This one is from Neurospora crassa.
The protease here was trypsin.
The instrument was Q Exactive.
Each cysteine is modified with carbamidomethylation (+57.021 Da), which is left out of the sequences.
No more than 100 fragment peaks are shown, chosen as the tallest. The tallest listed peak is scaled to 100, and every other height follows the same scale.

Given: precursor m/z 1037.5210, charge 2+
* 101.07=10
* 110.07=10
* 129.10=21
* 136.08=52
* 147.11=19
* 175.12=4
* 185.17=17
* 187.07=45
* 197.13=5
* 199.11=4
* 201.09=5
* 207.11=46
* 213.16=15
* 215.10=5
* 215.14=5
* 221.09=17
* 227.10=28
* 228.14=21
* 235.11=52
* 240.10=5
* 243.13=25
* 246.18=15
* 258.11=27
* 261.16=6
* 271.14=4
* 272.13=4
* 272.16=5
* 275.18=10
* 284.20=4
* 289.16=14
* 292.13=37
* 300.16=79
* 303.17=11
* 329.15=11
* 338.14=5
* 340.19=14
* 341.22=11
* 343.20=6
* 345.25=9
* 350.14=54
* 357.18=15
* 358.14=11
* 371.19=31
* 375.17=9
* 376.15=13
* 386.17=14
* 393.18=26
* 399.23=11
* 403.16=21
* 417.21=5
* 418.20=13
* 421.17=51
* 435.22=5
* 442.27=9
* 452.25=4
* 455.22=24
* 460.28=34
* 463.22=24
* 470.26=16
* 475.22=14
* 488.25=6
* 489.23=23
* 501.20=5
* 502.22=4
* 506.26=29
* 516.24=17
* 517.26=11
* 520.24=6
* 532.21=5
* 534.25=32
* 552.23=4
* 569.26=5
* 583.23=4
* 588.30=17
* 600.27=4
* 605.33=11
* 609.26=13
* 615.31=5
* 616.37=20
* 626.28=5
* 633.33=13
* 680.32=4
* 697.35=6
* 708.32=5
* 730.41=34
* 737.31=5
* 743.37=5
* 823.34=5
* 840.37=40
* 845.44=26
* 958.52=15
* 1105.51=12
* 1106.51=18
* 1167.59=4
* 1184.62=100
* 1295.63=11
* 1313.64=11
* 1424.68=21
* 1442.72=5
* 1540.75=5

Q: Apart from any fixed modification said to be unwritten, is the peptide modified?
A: None.

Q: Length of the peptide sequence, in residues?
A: Length: 19 residues.

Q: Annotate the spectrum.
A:
y11 1184.62
internal-GEL 300.16
internal-YGE 350.14
imm Y 136.08
b2 235.11
b4 421.17
a2 207.11
b3 292.13
y7 730.41
y4 460.28
b5 534.25
internal-GVDV 371.19
a5 506.26
a4 393.18
y8 845.44
internal-YGEL 463.22
internal-PEID 455.22
b4-18 403.16
y13-17 1424.68
y1-18 129.10
y6 616.37
y1 147.11
b5-18 516.24
internal-ELVQ 470.26
y9 958.52
y2 246.18
internal-VQE 357.18
internal-PEI 340.19
internal-DNGV 386.17
b6 633.33
y12 1313.64
a6 605.33
internal-GELV 399.23
internal-LVQ 341.22
imm Q 101.07
y4-18 442.27
y3 345.25
internal-PEIDNG 626.28
b6-18 615.31
b7-18 743.37
internal-PEIDN 569.26
y11-17 1167.59
internal-NGV 271.14
internal-GVD 272.13

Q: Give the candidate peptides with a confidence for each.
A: AYGELVQEPEIDNGVDVVK (prob. 99%)